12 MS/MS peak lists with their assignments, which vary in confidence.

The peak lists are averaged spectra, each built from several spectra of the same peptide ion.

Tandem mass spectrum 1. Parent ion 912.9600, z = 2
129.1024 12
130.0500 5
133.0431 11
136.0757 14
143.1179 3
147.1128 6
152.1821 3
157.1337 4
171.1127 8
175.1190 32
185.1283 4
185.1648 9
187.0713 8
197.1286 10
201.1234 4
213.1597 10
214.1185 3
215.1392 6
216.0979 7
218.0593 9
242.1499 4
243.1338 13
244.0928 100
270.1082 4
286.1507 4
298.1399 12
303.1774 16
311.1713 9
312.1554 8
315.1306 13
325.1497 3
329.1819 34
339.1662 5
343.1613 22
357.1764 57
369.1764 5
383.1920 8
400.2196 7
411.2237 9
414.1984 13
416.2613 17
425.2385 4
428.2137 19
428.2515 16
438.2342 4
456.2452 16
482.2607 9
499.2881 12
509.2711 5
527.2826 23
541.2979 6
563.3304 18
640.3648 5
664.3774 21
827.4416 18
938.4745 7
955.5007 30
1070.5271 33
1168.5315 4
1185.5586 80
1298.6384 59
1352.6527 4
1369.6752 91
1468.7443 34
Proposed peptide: GGEIVALDDQYTFLQR - 0.99
PTMs: none
Intensity explained: 80%
Annotated peaks:
129.1024 12 ?
130.0500 5 ?
133.0431 11 ?
136.0757 14 immonium Y
143.1179 3 VA-CO internal
147.1128 6 ?
152.1821 3 ?
157.1337 4 AL-CO internal
171.1127 8 VA internal
175.1190 32 y1
185.1283 4 AL internal
185.1648 9 IV-CO internal
187.0713 8 GE internal
197.1286 10 ?
201.1234 4 ?
213.1597 10 IV internal
214.1185 3 ?
215.1392 6 EI-CO internal
216.0979 7 a3
218.0593 9 ?
242.1499 4 LQ internal
243.1338 13 EI internal
244.0928 100 b3
270.1082 4 ?
286.1507 4 y2-NH3
298.1399 12 ?
303.1774 16 y2
311.1713 9 ?
312.1554 8 ?
315.1306 13 ?
325.1497 3 ?
329.1819 34 a4
339.1662 5 b4-H2O
343.1613 22 ?
357.1764 57 b4
369.1764 5 ?
383.1920 8 ?
400.2196 7 ?
411.2237 9 ?
414.1984 13 ?
416.2613 17 y3
425.2385 4 ?
428.2137 19 ?
428.2515 16 a5
438.2342 4 b5-H2O
456.2452 16 b5
482.2607 9 ?
499.2881 12 a6
509.2711 5 b6-H2O
527.2826 23 b6
541.2979 6 ?
563.3304 18 y4
640.3648 5 b7
664.3774 21 y5
827.4416 18 y6
938.4745 7 y7-NH3
955.5007 30 y7
1070.5271 33 y8
1168.5315 4 y9-NH3
1185.5586 80 y9
1298.6384 59 y10
1352.6527 4 y11-NH3
1369.6752 91 y11
1468.7443 34 y12

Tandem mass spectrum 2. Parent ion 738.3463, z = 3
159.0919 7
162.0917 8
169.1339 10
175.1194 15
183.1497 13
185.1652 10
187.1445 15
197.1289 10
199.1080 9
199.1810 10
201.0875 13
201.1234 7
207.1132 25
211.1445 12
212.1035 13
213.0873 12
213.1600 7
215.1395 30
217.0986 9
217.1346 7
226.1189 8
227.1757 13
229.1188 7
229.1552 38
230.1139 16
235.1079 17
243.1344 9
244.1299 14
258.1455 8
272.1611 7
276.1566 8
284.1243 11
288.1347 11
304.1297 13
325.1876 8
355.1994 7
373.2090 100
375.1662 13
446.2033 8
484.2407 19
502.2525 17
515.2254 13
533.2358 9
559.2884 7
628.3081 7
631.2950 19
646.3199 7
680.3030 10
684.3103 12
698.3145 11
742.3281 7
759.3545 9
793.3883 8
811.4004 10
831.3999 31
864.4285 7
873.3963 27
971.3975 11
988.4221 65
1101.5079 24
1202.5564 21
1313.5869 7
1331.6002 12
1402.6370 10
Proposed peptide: FSSAFSALAETLDNQEEPEK - 0.99
PTMs: none
Intensity explained: 62%
Annotated peaks:
159.0919 7 ?
162.0917 8 ?
169.1339 10 ?
175.1194 15 ?
183.1497 13 ?
185.1652 10 ?
187.1445 15 TL-CO internal
197.1289 10 TL-H2O internal
199.1080 9 ?
199.1810 10 ?
201.0875 13 AE internal
201.1234 7 LD-CO internal
207.1132 25 a2
211.1445 12 ?
212.1035 13 ?
213.0873 12 ?
213.1600 7 ?
215.1395 30 TL internal
217.0986 9 b2-H2O
217.1346 7 ?
226.1189 8 ?
227.1757 13 ?
229.1188 7 LD internal
229.1552 38 ?
230.1139 16 ?
235.1079 17 b2
243.1344 9 ?
244.1299 14 ?
258.1455 8 y2-H2O
272.1611 7 SAL internal
276.1566 8 y2
284.1243 11 ?
288.1347 11 ?
304.1297 13 b3-H2O
325.1876 8 ?
355.1994 7 y3-H2O
373.2090 100 y3
375.1662 13 b4-H2O
446.2033 8 ?
484.2407 19 y4-H2O
502.2525 17 y4
515.2254 13 ?
533.2358 9 ?
559.2884 7 ?
628.3081 7 ?
631.2950 19 y5
646.3199 7 ?
680.3030 10 b7-H2O
684.3103 12 ?
698.3145 11 b7
742.3281 7 y6-NH3
759.3545 9 y6
793.3883 8 b8-H2O
811.4004 10 b8
831.3999 31 ?
864.4285 7 b9-H2O
873.3963 27 y7
971.3975 11 y8-NH3
988.4221 65 y8
1101.5079 24 y9
1202.5564 21 y10
1313.5869 7 y11-H2O
1331.6002 12 y11
1402.6370 10 y12

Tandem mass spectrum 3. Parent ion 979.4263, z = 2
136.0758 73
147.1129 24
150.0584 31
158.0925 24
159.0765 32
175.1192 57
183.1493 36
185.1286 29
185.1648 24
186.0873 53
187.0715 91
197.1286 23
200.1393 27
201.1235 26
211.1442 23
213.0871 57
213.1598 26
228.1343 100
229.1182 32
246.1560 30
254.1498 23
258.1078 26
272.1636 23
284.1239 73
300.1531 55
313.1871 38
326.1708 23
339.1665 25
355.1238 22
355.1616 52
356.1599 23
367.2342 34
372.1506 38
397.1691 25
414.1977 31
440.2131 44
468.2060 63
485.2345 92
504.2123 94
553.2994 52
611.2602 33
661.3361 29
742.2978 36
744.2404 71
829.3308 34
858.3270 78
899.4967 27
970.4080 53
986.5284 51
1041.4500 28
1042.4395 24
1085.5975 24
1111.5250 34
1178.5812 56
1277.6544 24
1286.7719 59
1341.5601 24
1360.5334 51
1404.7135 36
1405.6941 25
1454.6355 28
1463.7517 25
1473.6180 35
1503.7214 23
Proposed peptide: GELNAIDMDMNHIPDAAM - 0.90
PTMs: none
Intensity explained: 34%
Annotated peaks:
136.0758 73 ?
147.1129 24 ?
150.0584 31 y1
158.0925 24 ?
159.0765 32 a2
175.1192 57 ?
183.1493 36 ?
185.1286 29 ?
185.1648 24 ?
186.0873 53 ?
187.0715 91 b2
197.1286 23 ?
200.1393 27 ?
201.1235 26 ?
211.1442 23 ?
213.0871 57 ?
213.1598 26 ?
228.1343 100 ?
229.1182 32 ?
246.1560 30 ?
254.1498 23 ?
258.1078 26 DAA internal
272.1636 23 a3
284.1239 73 PDA internal
300.1531 55 b3
313.1871 38 ?
326.1708 23 IPD internal
339.1665 25 ?
355.1238 22 ?
355.1616 52 PDAA internal
356.1599 23 PDAA internal+i
367.2342 34 ?
372.1506 38 ?
397.1691 25 b4-NH3
414.1977 31 b4
440.2131 44 ?
468.2060 63 b5-NH3
485.2345 92 b5
504.2123 94 y5
553.2994 52 ?
611.2602 33 ?
661.3361 29 ?
742.2978 36 ?
744.2404 71 ?
829.3308 34 ?
858.3270 78 ?
899.4967 27 ?
970.4080 53 ?
986.5284 51 ?
1041.4500 28 ?
1042.4395 24 ?
1085.5975 24 ?
1111.5250 34 ?
1178.5812 56 ?
1277.6544 24 ?
1286.7719 59 ?
1341.5601 24 b12
1360.5334 51 y12
1404.7135 36 ?
1405.6941 25 ?
1454.6355 28 b13
1463.7517 25 ?
1473.6180 35 y13
1503.7214 23 ?

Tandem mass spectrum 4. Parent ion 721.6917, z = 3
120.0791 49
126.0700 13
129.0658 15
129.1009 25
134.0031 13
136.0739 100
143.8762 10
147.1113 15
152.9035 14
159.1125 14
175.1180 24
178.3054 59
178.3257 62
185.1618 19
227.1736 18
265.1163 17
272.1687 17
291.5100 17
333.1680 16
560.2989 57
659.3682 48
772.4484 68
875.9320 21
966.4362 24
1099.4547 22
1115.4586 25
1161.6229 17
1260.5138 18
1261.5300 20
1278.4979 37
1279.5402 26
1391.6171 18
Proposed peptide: EYTPHVDTGDYIIVLNADK - 0.90
PTMs: none
Intensity explained: 53%
Annotated peaks:
120.0791 49 ?
126.0700 13 ?
129.0658 15 ?
129.1009 25 y1-H2O
134.0031 13 ?
136.0739 100 immonium Y
143.8762 10 ?
147.1113 15 y1
152.9035 14 ?
159.1125 14 ?
175.1180 24 ?
178.3054 59 ?
178.3257 62 ?
185.1618 19 ?
227.1736 18 II internal
265.1163 17 a2
272.1687 17 ?
291.5100 17 ?
333.1680 16 y3
560.2989 57 y5
659.3682 48 y6
772.4484 68 y7
875.9320 21 ?
966.4362 24 ?
1099.4547 22 ?
1115.4586 25 b10
1161.6229 17 ?
1260.5138 18 b11-H2O
1261.5300 20 b11-H2O+i
1278.4979 37 b11
1279.5402 26 ?
1391.6171 18 b12

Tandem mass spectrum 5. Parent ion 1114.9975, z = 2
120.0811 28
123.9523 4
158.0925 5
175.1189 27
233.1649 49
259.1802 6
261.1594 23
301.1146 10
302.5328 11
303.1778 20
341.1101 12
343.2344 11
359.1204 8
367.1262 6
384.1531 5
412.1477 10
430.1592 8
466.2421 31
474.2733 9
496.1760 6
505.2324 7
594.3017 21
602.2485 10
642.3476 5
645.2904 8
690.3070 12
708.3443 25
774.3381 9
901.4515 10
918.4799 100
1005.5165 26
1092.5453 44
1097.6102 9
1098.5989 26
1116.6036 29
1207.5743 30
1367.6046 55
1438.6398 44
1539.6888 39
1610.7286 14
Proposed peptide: FIEDNATAC(cam)DSSPLNQYQR - 0.99
PTMs: carbamidomethylation on C9
Intensity explained: 82%
Annotated peaks:
120.0811 28 immonium F
123.9523 4 ?
158.0925 5 y1-NH3
175.1189 27 y1
233.1649 49 a2
259.1802 6 ?
261.1594 23 b2
301.1146 10 DNA internal
302.5328 11 ?
303.1778 20 y2
341.1101 12 EDN-H2O internal
343.2344 11 ?
359.1204 8 EDN internal
367.1262 6 ?
384.1531 5 ?
412.1477 10 ?
430.1592 8 EDNA internal
466.2421 31 y3
474.2733 9 ?
496.1760 6 ?
505.2324 7 b4
594.3017 21 y4
602.2485 10 b5-NH3
642.3476 5 ?
645.2904 8 ?
690.3070 12 b6
708.3443 25 y5
774.3381 9 b7-NH3
901.4515 10 y7-NH3
918.4799 100 y7
1005.5165 26 y8
1092.5453 44 y9
1097.6102 9 ?
1098.5989 26 ?
1116.6036 29 ?
1207.5743 30 y10
1367.6046 55 y11
1438.6398 44 y12
1539.6888 39 y13
1610.7286 14 y14

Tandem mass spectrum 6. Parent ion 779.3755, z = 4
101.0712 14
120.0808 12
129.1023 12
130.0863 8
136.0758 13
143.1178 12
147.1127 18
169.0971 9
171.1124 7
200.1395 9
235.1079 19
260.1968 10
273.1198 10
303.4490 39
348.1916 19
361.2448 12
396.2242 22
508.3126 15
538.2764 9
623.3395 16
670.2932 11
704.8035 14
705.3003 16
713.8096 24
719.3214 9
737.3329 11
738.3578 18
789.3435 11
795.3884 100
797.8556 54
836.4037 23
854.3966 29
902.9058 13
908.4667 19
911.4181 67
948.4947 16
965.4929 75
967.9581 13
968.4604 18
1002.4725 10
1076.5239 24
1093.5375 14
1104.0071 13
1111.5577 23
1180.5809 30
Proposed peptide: FDHHSIVGNN(deam)WSPALN(deam)ISQSLGDDFTLK - 0.35; FDHHSIVGN(deam)NWSPALN(deam)ISQSLGDDFTLK - 0.30; FDHHSIVGN(deam)N(deam)WSPALNISQSLGDDFTLK - 0.25
Annotated peaks for the leading candidate:
101.0712 14 immonium Q
120.0808 12 immonium F
129.1023 12 y1-H2O
130.0863 8 y1-NH3
136.0758 13 ?
143.1178 12 ?
147.1127 18 y1
169.0971 9 ?
171.1124 7 ?
200.1395 9 ?
235.1079 19 a2
260.1968 10 y2
273.1198 10 ?
303.4490 39 ?
348.1916 19 ?
361.2448 12 y3
396.2242 22 ?
508.3126 15 y4
538.2764 9 ?
623.3395 16 y5
670.2932 11 ?
704.8035 14 ?
705.3003 16 ?
713.8096 24 ?
719.3214 9 b6-H2O
737.3329 11 b6
738.3578 18 ?
789.3435 11 ?
795.3884 100 y7
797.8556 54 ?
836.4037 23 b7
854.3966 29 ?
902.9058 13 ?
908.4667 19 y8
911.4181 67 ?
948.4947 16 ?
965.4929 75 ?
967.9581 13 ?
968.4604 18 ?
1002.4725 10 ?
1076.5239 24 ?
1093.5375 14 ?
1104.0071 13 b20(2+)
1111.5577 23 ?
1180.5809 30 ?

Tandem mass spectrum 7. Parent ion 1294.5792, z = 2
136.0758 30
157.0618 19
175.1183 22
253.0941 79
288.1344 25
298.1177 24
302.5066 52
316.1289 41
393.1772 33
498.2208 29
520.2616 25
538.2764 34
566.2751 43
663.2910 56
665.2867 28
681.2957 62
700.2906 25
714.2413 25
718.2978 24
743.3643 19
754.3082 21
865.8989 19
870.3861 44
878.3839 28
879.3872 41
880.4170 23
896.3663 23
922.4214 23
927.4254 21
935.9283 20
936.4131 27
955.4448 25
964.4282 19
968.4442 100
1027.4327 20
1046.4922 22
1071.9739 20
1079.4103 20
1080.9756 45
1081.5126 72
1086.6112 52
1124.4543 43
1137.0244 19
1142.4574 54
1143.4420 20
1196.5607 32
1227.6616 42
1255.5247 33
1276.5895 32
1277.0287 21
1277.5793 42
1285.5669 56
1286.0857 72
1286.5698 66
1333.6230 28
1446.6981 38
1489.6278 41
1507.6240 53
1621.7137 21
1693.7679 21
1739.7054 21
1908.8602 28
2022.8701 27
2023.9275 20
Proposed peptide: EWLHDSQMDLHDIHIGYSSGTF - 0.99
PTMs: none
Intensity explained: 73%
Annotated peaks:
136.0758 30 immonium Y
157.0618 19 ?
175.1183 22 ?
253.0941 79 HD internal
288.1344 25 a2
298.1177 24 b2-H2O
302.5066 52 ?
316.1289 41 b2
393.1772 33 y4-H2O
498.2208 29 y5
520.2616 25 ?
538.2764 34 a4
566.2751 43 b4
663.2910 56 b5-H2O
665.2867 28 ?
681.2957 62 b5
700.2906 25 y7-H2O
714.2413 25 ?
718.2978 24 y7
743.3643 19 ?
754.3082 21 b12(2+)
865.8989 19 ?
870.3861 44 b14-H2O(2+)
878.3839 28 b7-H2O
879.3872 41 b14(2+)
880.4170 23 ?
896.3663 23 b7
922.4214 23 ?
927.4254 21 b15-NH3(2+)
935.9283 20 b15(2+)
936.4131 27 ?
955.4448 25 b16-H2O(2+)
964.4282 19 b16(2+)
968.4442 100 y9
1027.4327 20 b8
1046.4922 22 ?
1071.9739 20 y19-NH3(2+)
1079.4103 20 ?
1080.9756 45 b18-NH3(2+)
1081.5126 72 y10
1086.6112 52 ?
1124.4543 43 b9-H2O
1137.0244 19 y20(2+)
1142.4574 54 b9
1143.4420 20 b9+i
1196.5607 32 y11
1227.6616 42 ?
1255.5247 33 b10
1276.5895 32 ?
1277.0287 21 ?
1277.5793 42 ?
1285.5669 56 parent-H2O(2+)
1286.0857 72 parent-NH3(2+)
1286.5698 66 parent-NH3(2+)+i
1333.6230 28 y12
1446.6981 38 y13
1489.6278 41 b12-H2O
1507.6240 53 b12
1621.7137 21 ?
1693.7679 21 ?
1739.7054 21 b14-H2O
1908.8602 28 ?
2022.8701 27 y18
2023.9275 20 ?

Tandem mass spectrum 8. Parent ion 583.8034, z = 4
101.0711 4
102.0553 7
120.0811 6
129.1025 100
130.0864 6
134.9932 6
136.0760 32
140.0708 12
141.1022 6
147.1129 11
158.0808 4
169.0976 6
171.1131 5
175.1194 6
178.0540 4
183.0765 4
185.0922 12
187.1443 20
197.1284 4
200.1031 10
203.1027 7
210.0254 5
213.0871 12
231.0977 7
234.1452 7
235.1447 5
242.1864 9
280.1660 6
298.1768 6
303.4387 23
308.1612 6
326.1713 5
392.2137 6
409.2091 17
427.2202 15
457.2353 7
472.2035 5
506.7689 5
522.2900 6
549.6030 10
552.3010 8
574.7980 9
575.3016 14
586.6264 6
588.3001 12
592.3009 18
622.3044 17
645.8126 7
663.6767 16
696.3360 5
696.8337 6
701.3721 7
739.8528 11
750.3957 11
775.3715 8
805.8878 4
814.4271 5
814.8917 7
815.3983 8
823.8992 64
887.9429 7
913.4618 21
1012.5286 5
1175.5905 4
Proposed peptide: ETITLKPASTDYVYKTESASK - 0.99
PTMs: none
Intensity explained: 70%
Annotated peaks:
101.0711 4 ?
102.0553 7 a1
120.0811 6 ?
129.1025 100 y1-H2O
130.0864 6 y1-NH3
134.9932 6 ?
136.0760 32 immonium Y
140.0708 12 ?
141.1022 6 PA-CO internal
147.1129 11 y1
158.0808 4 ?
169.0976 6 PA internal
171.1131 5 ?
175.1194 6 ?
178.0540 4 ?
183.0765 4 ?
185.0922 12 ?
187.1443 20 ?
197.1284 4 ?
200.1031 10 ?
203.1027 7 a2
210.0254 5 ?
213.0871 12 b2-H2O
231.0977 7 b2
234.1452 7 y2
235.1447 5 ?
242.1864 9 LK internal
280.1660 6 ?
298.1768 6 ?
303.4387 23 ?
308.1612 6 ?
326.1713 5 b3-H2O
392.2137 6 y4
409.2091 17 ?
427.2202 15 b4-H2O
457.2353 7 y8(2+)
472.2035 5 PASTD internal
506.7689 5 y9(2+)
522.2900 6 ?
549.6030 10 y15(3+)
552.3010 8 ?
574.7980 9 ?
575.3016 14 ?
586.6264 6 ?
588.3001 12 y10(2+)
592.3009 18 y16(3+)
622.3044 17 y6
645.8126 7 y11(2+)
663.6767 16 y18(3+)
696.3360 5 y12(2+)
696.8337 6 y12(2+)+i
701.3721 7 y19(3+)
739.8528 11 y13(2+)
750.3957 11 y7
775.3715 8 y14(2+)
805.8878 4 ?
814.4271 5 ?
814.8917 7 y15-H2O(2+)
815.3983 8 y15-H2O(2+)+i
823.8992 64 y15(2+)
887.9429 7 y16(2+)
913.4618 21 y8
1012.5286 5 y9
1175.5905 4 y10

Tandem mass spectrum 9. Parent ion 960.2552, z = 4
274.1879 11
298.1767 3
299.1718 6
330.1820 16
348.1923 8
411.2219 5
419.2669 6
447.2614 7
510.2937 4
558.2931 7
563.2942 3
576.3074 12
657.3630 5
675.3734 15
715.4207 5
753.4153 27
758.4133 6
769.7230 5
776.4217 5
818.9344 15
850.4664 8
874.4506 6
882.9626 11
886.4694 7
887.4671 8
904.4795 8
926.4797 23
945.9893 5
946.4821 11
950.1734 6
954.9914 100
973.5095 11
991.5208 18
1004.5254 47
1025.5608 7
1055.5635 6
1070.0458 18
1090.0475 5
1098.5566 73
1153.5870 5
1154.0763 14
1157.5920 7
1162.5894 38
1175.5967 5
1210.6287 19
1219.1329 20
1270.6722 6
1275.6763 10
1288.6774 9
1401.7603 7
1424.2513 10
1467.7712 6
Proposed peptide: FSLVEVTQSPSLLLQGMVGSQMPIAVSHGEGRVEVR - 0.99
PTMs: none
Intensity explained: 90%
Annotated peaks:
274.1879 11 y2
298.1767 3 PSL internal
299.1718 6 LQG internal
330.1820 16 b3-H2O
348.1923 8 b3
411.2219 5 ?
419.2669 6 a4
447.2614 7 b4
510.2937 4 ?
558.2931 7 b5-H2O
563.2942 3 y10(2+)
576.3074 12 b5
657.3630 5 b6-H2O
675.3734 15 b6
715.4207 5 y6
753.4153 27 y14(2+)
758.4133 6 b7-H2O
769.7230 5 ?
776.4217 5 b7
818.9344 15 y15(2+)
850.4664 8 ?
874.4506 6 y16-NH3(2+)
882.9626 11 y16(2+)
886.4694 7 b8-H2O
887.4671 8 ?
904.4795 8 b8
926.4797 23 y17(2+)
945.9893 5 y18-H2O(2+)
946.4821 11 y18-NH3(2+)
950.1734 6 ?
954.9914 100 y18(2+)
973.5095 11 b9-H2O
991.5208 18 b9
1004.5254 47 y19(2+)
1025.5608 7 ?
1055.5635 6 ?
1070.0458 18 y20(2+)
1090.0475 5 y21-NH3(2+)
1098.5566 73 y21(2+)
1153.5870 5 y22-H2O(2+)
1154.0763 14 y22-NH3(2+)
1157.5920 7 b11-H2O
1162.5894 38 y22(2+)
1175.5967 5 b11
1210.6287 19 ?
1219.1329 20 y23(2+)
1270.6722 6 b12-H2O
1275.6763 10 y24(2+)
1288.6774 9 b12
1401.7603 7 b13
1424.2513 10 y27(2+)
1467.7712 6 y28(2+)

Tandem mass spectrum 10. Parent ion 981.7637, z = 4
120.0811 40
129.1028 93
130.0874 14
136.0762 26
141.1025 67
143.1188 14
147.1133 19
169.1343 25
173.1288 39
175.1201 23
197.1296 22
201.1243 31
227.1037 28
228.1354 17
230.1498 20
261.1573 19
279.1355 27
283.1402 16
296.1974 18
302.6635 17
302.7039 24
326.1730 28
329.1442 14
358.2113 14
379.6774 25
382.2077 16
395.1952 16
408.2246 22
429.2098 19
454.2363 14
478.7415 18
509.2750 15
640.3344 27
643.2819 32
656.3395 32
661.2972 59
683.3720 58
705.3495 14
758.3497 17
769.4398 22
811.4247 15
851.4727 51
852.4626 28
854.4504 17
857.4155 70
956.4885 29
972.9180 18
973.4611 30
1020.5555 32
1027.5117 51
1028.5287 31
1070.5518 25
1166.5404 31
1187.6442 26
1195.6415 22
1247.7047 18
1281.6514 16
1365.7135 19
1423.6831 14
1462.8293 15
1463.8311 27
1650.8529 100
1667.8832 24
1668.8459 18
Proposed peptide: FGQGEAAPVVAPAPAPAPEVQTKHFTLKSDVLFN(deam)FNK - 0.90
PTMs: deamidation on N34
Intensity explained: 39%
Annotated peaks:
120.0811 40 immonium F
129.1028 93 y1-H2O
130.0874 14 y1-NH3
136.0762 26 ?
141.1025 67 ?
143.1188 14 ?
147.1133 19 y1
169.1343 25 ?
173.1288 39 ?
175.1201 23 ?
197.1296 22 ?
201.1243 31 ?
227.1037 28 ?
228.1354 17 ?
230.1498 20 ?
261.1573 19 y2
279.1355 27 ?
283.1402 16 ?
296.1974 18 PVV internal
302.6635 17 ?
302.7039 24 ?
326.1730 28 PEV internal
329.1442 14 GEAA internal
358.2113 14 QTK internal
379.6774 25 ?
382.2077 16 ?
395.1952 16 PAPE internal
408.2246 22 y3
429.2098 19 ?
454.2363 14 PEVQ internal
478.7415 18 ?
509.2750 15 ?
640.3344 27 ?
643.2819 32 b7-H2O
656.3395 32 ?
661.2972 59 b7
683.3720 58 PEVQTK internal
705.3495 14 ?
758.3497 17 b8
769.4398 22 ?
811.4247 15 ?
851.4727 51 ?
852.4626 28 ?
854.4504 17 y22(3+)
857.4155 70 b9
956.4885 29 b10
972.9180 18 ?
973.4611 30 ?
1020.5555 32 ?
1027.5117 51 b11
1028.5287 31 b11+i
1070.5518 25 ?
1166.5404 31 ?
1187.6442 26 ?
1195.6415 22 ?
1247.7047 18 ?
1281.6514 16 ?
1365.7135 19 ?
1423.6831 14 ?
1462.8293 15 ?
1463.8311 27 ?
1650.8529 100 ?
1667.8832 24 y31(2+)
1668.8459 18 ?

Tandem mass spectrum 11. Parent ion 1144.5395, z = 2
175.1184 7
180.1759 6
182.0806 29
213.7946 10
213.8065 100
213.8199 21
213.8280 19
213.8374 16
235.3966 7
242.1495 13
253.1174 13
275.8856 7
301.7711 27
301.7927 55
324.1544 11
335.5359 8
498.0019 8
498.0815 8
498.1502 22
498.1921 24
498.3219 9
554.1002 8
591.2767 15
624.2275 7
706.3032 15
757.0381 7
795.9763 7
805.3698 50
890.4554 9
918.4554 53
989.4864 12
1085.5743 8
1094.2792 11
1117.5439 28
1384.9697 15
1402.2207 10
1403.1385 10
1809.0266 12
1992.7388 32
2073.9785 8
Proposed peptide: FKDEADVIAQANDTEFGLAAY - 0.90
PTMs: none
Intensity explained: 34%
Annotated peaks:
175.1184 7 ?
180.1759 6 ?
182.0806 29 y1
213.7946 10 ?
213.8065 100 ?
213.8199 21 ?
213.8280 19 ?
213.8374 16 ?
235.3966 7 ?
242.1495 13 GLA internal
253.1174 13 y2
275.8856 7 ?
301.7711 27 ?
301.7927 55 ?
324.1544 11 y3
335.5359 8 ?
498.0019 8 ?
498.0815 8 ?
498.1502 22 ?
498.1921 24 ?
498.3219 9 ?
554.1002 8 ?
591.2767 15 b5
624.2275 7 ?
706.3032 15 b6
757.0381 7 ?
795.9763 7 ?
805.3698 50 b7
890.4554 9 a8
918.4554 53 b8
989.4864 12 b9
1085.5743 8 ?
1094.2792 11 ?
1117.5439 28 b10
1384.9697 15 ?
1402.2207 10 ?
1403.1385 10 ?
1809.0266 12 ?
1992.7388 32 ?
2073.9785 8 ?

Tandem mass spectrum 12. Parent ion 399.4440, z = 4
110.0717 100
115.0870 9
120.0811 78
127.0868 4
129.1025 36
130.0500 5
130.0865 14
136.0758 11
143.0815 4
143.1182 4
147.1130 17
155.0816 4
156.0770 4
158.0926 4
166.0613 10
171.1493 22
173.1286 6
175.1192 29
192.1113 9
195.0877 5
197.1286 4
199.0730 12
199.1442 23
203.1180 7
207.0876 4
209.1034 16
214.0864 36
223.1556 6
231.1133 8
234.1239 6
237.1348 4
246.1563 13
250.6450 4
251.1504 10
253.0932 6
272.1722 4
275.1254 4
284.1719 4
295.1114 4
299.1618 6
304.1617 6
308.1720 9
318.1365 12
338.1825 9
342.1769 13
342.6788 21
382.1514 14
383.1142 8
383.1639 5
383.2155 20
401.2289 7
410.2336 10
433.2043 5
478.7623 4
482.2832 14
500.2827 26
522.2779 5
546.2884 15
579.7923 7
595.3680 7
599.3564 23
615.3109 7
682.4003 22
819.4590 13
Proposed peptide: FM(ox)AADSHHSIVHAR - 0.99
PTMs: oxidation on M2
Intensity explained: 50%
Annotated peaks:
110.0717 100 immonium H
115.0870 9 AA-CO internal
120.0811 78 immonium F
127.0868 4 ?
129.1025 36 ?
130.0500 5 ?
130.0865 14 ?
136.0758 11 ?
143.0815 4 AA internal
143.1182 4 ?
147.1130 17 ?
155.0816 4 ?
156.0770 4 ?
158.0926 4 y1-NH3
166.0613 10 ?
171.1493 22 ?
173.1286 6 ?
175.1192 29 y1
192.1113 9 y3(2+)
195.0877 5 ?
197.1286 4 ?
199.0730 12 ?
199.1442 23 ?
203.1180 7 ?
207.0876 4 ?
209.1034 16 HA internal
214.0864 36 ?
223.1556 6 ?
231.1133 8 b2-CH4SO
234.1239 6 ?
237.1348 4 VH internal
246.1563 13 y2
250.6450 4 ?
251.1504 10 ?
253.0932 6 ?
272.1722 4 ?
275.1254 4 HH internal
284.1719 4 ?
295.1114 4 b2
299.1618 6 ?
304.1617 6 ?
308.1720 9 VHA internal
318.1365 12 ?
338.1825 9 HSI internal
342.1769 13 ?
342.6788 21 ?
382.1514 14 ?
383.1142 8 ?
383.1639 5 ?
383.2155 20 y3
401.2289 7 y7-H2O(2+)
410.2336 10 y7(2+)
433.2043 5 ?
478.7623 4 y8(2+)
482.2832 14 y4
500.2827 26 ?
522.2779 5 y9(2+)
546.2884 15 ?
579.7923 7 y10(2+)
595.3680 7 y5
599.3564 23 ?
615.3109 7 y11(2+)
682.4003 22 y6
819.4590 13 y7

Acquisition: Sampled organism(s): Escherichia coli. Fragment ions were generated by HCD.